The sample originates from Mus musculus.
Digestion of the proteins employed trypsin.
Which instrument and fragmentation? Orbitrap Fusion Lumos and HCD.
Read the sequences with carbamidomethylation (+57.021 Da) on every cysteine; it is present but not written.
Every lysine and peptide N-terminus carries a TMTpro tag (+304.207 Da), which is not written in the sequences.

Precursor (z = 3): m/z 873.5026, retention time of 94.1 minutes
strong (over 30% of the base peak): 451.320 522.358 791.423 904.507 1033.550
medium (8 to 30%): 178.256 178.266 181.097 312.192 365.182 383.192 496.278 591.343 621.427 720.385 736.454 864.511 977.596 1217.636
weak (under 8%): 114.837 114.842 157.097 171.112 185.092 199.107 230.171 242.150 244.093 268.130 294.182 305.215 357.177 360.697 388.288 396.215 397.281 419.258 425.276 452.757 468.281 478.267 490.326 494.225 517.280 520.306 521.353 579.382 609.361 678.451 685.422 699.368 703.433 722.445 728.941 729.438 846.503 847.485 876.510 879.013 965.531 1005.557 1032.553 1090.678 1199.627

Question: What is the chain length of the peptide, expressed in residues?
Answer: 19 amino acid residues.

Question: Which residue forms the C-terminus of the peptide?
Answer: Lysine, i.e. K.

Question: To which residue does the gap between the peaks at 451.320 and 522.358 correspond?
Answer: The spacing of 71.038 matches alanine (A), whose residue mass is 71.037.

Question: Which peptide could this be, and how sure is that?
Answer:
  NTAEALEPSPTLILQDVAK (prob. 0.99)

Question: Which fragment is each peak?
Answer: 451.32 is y1, 522.36 is y2, 621.43 is y3, 736.45 is y4, 864.51 is y5, 977.60 is y6, 1090.68 is y7, 419.26 is b1, 520.31 is b2, 591.34 is b3, 720.39 is b4, 791.42 is b5, 904.51 is b6, 1033.55 is b7, 1217.64 is b9, 846.50 is y5-18, 847.49 is y5-17, 1199.63 is b9-18, 876.51 is a6, 1005.56 is a7, 157.10 is PS-28 internal, 171.11 is VA internal, 181.10 is PT-18 internal, 185.09 is PS internal, 199.11 is PT internal, 242.15 is LQ internal, 244.09 is QD internal, 294.18 is PTL-18 internal, 312.19 is PTL internal, 357.18 is LQD internal, 383.19 is PSPT internal, 425.28 is PTLI internal, 496.28 is PSPTL internal, 609.36 is PSPTLI internal, 305.22 is tag ion

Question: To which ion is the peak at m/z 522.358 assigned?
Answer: m/z 522.358 is identified as y2, representing the last 2 residues (AK), charge 1+.

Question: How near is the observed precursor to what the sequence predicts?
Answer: We calculate m/z 873.5014, so the error is +1.4 ppm.

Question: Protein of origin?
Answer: Tumor-associated glycoprotein E4 (Pvr, Q60977), residues 154 to 172.